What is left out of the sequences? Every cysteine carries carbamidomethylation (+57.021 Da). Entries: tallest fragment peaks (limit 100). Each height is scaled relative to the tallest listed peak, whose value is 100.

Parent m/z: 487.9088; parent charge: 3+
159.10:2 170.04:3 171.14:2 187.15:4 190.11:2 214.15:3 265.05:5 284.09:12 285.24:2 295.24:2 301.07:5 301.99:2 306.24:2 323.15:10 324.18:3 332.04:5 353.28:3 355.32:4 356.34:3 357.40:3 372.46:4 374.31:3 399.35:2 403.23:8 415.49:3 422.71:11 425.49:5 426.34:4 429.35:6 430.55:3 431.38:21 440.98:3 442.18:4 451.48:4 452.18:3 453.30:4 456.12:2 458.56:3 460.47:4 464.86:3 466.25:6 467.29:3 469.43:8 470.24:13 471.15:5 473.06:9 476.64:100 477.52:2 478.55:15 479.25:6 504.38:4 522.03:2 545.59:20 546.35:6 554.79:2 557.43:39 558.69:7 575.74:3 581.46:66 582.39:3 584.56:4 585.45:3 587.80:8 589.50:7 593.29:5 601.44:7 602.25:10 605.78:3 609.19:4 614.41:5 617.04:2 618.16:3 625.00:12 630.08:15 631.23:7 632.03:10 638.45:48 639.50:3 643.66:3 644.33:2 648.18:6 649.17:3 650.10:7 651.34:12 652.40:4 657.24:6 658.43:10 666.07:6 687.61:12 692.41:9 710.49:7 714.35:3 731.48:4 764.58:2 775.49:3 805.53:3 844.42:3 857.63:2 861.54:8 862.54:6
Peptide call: WNADMIEEVARK
Estimated confidence: 99%
Calculated mass: 1460.7082 Da
Precursor mass error: -2.5 ppm
Share of listed intensity explained: 27%
Cleavages seen: 7 of 11
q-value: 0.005
Source protein: Hydroxymethylpyrimidine/phosphomethylpyrimidine kinase (thiD, O31620)
Location: 82-93
Cleavage: one end was not made by the enzyme
Peak annotations: 581.46 -> y10(2+), 638.45 -> y11(2+), 545.59 -> y9(2+), 470.24 -> b4-NH3, 284.09 -> b2-NH3, 422.71 -> y7(2+), 658.43 -> b11(2+), 602.25 -> y5, 471.15 -> b4-NH3+i, 301.07 -> b2, 844.42 -> y7, 618.16 -> b5, 374.31 -> y3

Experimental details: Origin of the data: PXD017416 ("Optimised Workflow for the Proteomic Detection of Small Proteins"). The material is from Bacillus subtilis subsp. subtilis str. 168. Conditions of this sample: strain: 168 trp+; material: cells (intracellular proteins); extract: Lys-C digest; method: LTQ Orbitrap Elite, CID. Ions fragmented via CID. Fragment tolerance: 0.5 m/z.